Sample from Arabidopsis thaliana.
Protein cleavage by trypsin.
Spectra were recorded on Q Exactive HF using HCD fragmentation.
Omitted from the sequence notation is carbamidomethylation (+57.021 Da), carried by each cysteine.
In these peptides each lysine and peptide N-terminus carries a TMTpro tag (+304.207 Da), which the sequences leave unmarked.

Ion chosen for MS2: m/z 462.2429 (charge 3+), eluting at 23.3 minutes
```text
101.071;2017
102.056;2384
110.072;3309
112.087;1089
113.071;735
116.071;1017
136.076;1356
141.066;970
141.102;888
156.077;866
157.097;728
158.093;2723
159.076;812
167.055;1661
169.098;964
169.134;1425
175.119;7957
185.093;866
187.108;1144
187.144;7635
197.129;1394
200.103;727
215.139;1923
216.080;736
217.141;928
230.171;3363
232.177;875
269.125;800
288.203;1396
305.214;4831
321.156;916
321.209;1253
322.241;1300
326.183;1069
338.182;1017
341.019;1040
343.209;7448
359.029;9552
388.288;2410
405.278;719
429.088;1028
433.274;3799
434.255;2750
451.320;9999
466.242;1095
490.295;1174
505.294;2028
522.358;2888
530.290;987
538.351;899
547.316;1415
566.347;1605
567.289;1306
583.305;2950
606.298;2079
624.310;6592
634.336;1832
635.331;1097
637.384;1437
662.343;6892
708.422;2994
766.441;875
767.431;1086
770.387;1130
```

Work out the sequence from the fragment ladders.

Precursor at m/z 462.2429 and 3+, hence neutral mass 1383.707 Da.

y ions, from the C-terminus, starting at water plus a proton (19.018):
y1 175.119: +156.101 = R
y2 338.182: +163.063 = Y
y3 466.242: +128.060 = Q
y4 567.289: +101.047 = T
y5 624.310: +57.021 = G
From: last y ion; to: whole peptide (MH+); difference: 760.40 = a gap, left open

b ladder from the N-terminus, baseline proton = 1.007:
b1 433.274: +432.267 = Q with the terminal +304.21
b2 490.295: +57.021 = G
b3 547.316: +57.021 = G
b4 662.343: +115.027 = D

Joining the ladders at b 662.343 and y 624.310: 99.07 = V

We match the spectrum to QGGDVGTQYR, calculated mass 1383.707 Da.

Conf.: 99%
Labelled peaks: imm Q (101.071) | imm R-NH3 (112.087) | imm Y (136.076) | y1-NH3 (158.093) | y1 (175.119) | tag ion (305.214) | y2-NH3 (321.156) | y2 (338.182) | a1 (405.278) | b1 (433.274) | y3 (466.242) | b2 (490.295) | b3-NH3 (530.290) | b3 (547.316) | y4 (567.289) | y5-H2O (606.298) | y5 (624.310) | b4 (662.343)